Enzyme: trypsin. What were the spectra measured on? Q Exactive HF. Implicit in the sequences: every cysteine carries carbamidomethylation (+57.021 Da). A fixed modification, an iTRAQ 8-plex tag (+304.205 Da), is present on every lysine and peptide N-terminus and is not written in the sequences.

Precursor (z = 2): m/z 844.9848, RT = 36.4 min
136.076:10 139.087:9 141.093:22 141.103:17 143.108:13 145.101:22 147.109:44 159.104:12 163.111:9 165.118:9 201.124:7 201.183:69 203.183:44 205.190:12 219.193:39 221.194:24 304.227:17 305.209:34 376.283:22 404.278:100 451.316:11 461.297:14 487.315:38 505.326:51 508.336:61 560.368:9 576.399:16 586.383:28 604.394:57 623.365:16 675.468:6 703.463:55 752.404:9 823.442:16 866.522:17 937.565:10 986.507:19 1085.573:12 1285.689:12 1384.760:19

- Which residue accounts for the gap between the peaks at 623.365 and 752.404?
  They sit 129.039 apart, and that matches glutamate (E) (residue mass 129.043).

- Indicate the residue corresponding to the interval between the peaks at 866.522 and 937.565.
  The gap equals 71.043 and corresponds to alanine (A), which has a residue mass of 71.037.

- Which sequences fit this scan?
  1. VTVVYAEDGK (99%)

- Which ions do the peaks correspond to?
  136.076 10 imm(Y)
139.087 9 unassigned
141.093 22 unassigned
141.103 17 unassigned
143.108 13 unassigned
145.101 22 unassigned
147.109 44 unassigned
159.104 12 unassigned
163.111 9 unassigned
165.118 9 unassigned
201.124 7 internal-TV
201.183 69 unassigned
203.183 44 unassigned
205.190 12 unassigned
219.193 39 unassigned
221.194 24 unassigned
304.227 17 unassigned
305.209 34 tag ion
376.283 22 a1
404.278 100 b1
451.316 11 y1
461.297 14 unassigned
487.315 38 b2-18
505.326 51 b2
508.336 61 y2
560.368 9 unassigned
576.399 16 a3
586.383 28 b3-18
604.394 57 b3
623.365 16 y3
675.468 6 a4
703.463 55 b4
752.404 9 y4
823.442 16 y5
866.522 17 b5
937.565 10 b6
986.507 19 y6
1085.573 12 y7
1285.689 12 y9
1384.760 19 unassigned

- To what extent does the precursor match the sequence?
  Theoretical m/z 844.9876; mass error -3.3 ppm.

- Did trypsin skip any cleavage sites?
  Missed sites: 0.

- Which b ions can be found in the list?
  b1, b2, b3, b4, b5 and b6.